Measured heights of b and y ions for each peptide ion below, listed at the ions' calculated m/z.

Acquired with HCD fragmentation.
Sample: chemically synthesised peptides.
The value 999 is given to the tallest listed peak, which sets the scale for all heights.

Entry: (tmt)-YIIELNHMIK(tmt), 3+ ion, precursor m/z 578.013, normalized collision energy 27
376.276 428 y_1+
379.233 428 y_4++
489.360 999 y_2+
556.819 999 b_7++
557.318 571 y_7++
620.400 714 y_3+
622.339 428 b_8++
678.881 143 b_9++
748.444 285 b_4+
861.528 143 b_5+
975.571 428 b_6+

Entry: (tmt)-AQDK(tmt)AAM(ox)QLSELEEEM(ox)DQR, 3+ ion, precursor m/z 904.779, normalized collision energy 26
175.119 91 y_1+
301.207 73 b_1+
303.178 999 y_2+
451.279 109 b_4++
486.798 73 b_5++
522.316 145 b_6++
544.293 272 b_3+
565.240 54 y_4+
595.834 127 b_7++
659.863 254 b_8++
694.282 73 y_5+
716.405 363 b_9++
759.921 182 b_10++
823.325 109 y_6+
880.984 200 b_12++
945.506 145 b_13++
952.368 73 y_7+
1010.027 127 b_14++
1065.452 73 y_8+
1085.022 164 y_16++
1205.580 272 b_17++
1206.565 272 y_18++
1281.526 91 y_10+

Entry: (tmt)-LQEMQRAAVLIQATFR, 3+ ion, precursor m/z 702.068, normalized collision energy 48
175.119 999 y_1+
322.187 170 y_2+
343.254 919 b_1+
423.235 100 y_3+
471.313 440 b_2+
494.272 180 y_4+
508.281 120 b_6++
543.800 90 b_7++
579.319 330 b_8++
600.355 749 b_3+
622.331 210 y_5+
628.853 509 b_9++
685.395 400 b_10++
731.396 220 b_4+
735.415 160 y_6+
741.937 80 b_11++
752.924 60 y_13++
848.499 180 y_7+
859.455 90 b_5+
947.567 80 y_8+
1018.604 80 y_9+
1089.641 130 y_10+

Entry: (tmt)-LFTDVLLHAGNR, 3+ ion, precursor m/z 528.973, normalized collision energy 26
175.119 40 y_1+
277.643 679 y_5++
334.185 300 y_6++
343.254 30 b_1+
346.183 230 y_3+
390.727 140 y_7++
417.220 609 y_4+
440.262 350 y_8++
490.323 40 b_2+
554.279 999 y_5+
584.850 190 b_8++
591.370 30 b_3+
620.369 110 b_9++
648.879 10 b_10++
667.363 420 y_6+
705.901 20 b_11++
706.397 739 b_4+
780.448 120 y_7+
805.466 639 b_5+
879.516 10 y_8+
918.550 529 b_6+
1031.634 310 b_7+

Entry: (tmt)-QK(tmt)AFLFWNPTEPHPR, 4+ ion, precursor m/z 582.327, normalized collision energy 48
120.081 480 immonium F
175.119 280 y_1+
205.119 20 y_3++
253.645 30 y_4++
272.172 370 y_2+
358.247 150 b_2++
393.766 490 b_3++
409.231 70 y_3+
467.300 999 b_4++
506.283 529 y_4+
523.842 549 b_5++
597.376 140 b_6++
635.326 70 y_5+
715.487 30 b_2+
736.374 70 y_6+
786.524 50 b_3+
833.426 100 y_7+
933.592 60 b_4+
1046.676 40 b_5+

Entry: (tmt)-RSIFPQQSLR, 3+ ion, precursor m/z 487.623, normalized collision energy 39
175.119 839 y_1+
193.639 230 b_1++
237.155 390 b_2++
288.203 100 y_2+
293.697 210 b_3++
364.706 380 y_6++
367.232 500 b_4++
375.235 260 y_3+
386.271 50 b_1+
415.758 210 b_5++
438.240 50 y_7++
479.787 579 b_6++
503.294 519 y_4+
543.817 430 b_7++
586.387 140 b_3+
587.333 340 b_8++
631.352 430 y_5+
643.875 110 b_9++
728.405 999 y_6+
733.456 160 b_4+
875.473 70 y_7+
958.567 50 b_6+
988.557 50 y_8+
1075.589 40 y_9+

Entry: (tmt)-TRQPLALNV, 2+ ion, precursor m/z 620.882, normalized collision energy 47
118.086 64 y_1+
232.129 213 y_2+
331.218 106 b_1+
356.719 489 b_4++
413.261 999 b_5++
448.779 893 b_6++
487.319 595 b_2+
505.321 191 b_7++
562.343 64 b_8++
615.378 128 b_3+
626.387 21 y_6+
712.430 106 b_4+
825.514 319 b_5+
896.552 361 b_6+
1009.636 42 b_7+

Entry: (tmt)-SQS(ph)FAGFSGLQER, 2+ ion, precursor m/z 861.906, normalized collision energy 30
175.119 999 y_1+
304.162 140 y_2+
317.202 639 b_1+
432.220 120 y_3+
445.261 529 b_2+
545.304 60 y_4+
602.326 200 y_5+
689.358 210 y_6+
836.426 140 y_7+
887.386 60 b_6+
893.448 420 y_8+
964.485 260 y_9+
1034.455 40 b_7+
1111.553 380 y_10+
1291.592 50 b_10+

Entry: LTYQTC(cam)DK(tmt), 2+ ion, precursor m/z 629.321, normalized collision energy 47
215.139 160 b_2+
376.276 999 y_1+
491.303 400 y_2+
651.333 330 y_3+
752.381 280 y_4+
880.440 20 y_5+

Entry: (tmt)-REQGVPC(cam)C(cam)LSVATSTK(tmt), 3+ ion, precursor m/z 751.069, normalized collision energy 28
322.190 20 b_3++
350.701 30 b_4++
376.276 340 y_1+
400.235 120 b_5++
448.761 30 b_6++
477.323 210 y_2+
515.314 30 b_2+
528.777 50 b_7++
564.355 390 y_3+
608.792 320 b_8++
665.334 220 b_9++
665.403 509 y_4+
708.850 879 b_10++
726.873 300 y_11++
736.440 999 y_5+
758.384 679 b_11++
793.903 709 b_12++
799.462 330 b_5+
835.509 230 y_6+
844.427 200 b_13++
887.943 80 b_14++
922.541 290 y_7+
1035.625 70 y_8+
1195.655 20 y_9+